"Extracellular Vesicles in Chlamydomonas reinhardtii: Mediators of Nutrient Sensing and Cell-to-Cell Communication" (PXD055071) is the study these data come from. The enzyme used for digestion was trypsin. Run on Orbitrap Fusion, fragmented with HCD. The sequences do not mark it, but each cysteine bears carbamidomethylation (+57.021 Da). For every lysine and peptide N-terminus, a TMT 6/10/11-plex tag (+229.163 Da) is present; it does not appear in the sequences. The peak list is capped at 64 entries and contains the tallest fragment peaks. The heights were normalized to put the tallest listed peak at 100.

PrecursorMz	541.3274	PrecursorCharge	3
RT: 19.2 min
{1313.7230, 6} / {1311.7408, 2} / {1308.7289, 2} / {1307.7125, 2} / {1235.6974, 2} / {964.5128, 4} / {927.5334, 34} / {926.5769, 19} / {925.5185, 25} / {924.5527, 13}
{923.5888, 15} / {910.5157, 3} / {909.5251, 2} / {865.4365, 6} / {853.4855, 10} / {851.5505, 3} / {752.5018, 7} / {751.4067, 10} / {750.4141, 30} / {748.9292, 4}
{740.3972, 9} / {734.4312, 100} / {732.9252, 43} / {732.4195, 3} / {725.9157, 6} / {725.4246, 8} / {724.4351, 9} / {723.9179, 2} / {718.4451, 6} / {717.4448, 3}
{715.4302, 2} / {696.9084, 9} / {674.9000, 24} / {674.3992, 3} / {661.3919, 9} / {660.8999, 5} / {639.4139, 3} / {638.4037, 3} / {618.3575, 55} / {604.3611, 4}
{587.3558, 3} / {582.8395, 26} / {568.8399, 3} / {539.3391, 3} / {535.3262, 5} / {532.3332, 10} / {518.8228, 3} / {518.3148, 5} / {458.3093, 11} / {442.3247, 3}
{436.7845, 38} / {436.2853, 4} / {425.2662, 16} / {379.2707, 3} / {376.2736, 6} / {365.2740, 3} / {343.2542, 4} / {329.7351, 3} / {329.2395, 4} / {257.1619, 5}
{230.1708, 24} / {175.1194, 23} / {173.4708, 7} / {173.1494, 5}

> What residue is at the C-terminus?
It is arginine (R).

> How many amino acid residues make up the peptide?
Its length is 10 residues.

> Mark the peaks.
y1 175.1194, cleaved tag 230.1708, y2-NH3 257.1619, b2++ 329.7351, b3++ 379.2707, b4++ 436.7845, y4 458.3093, b5++ 518.3148, parent-H2O+++ 535.3262, b6++ 582.8395, y5 587.3558, b7++ 618.3575, y9++ 661.3919, b8++ 674.9000, b9-H2O++ 715.4302, b9++ 724.4351, y6 750.4141, y7 865.4365, y8 964.5128, b7 1235.6974

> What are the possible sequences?
AKVDYEAIVR
Conf.: 99%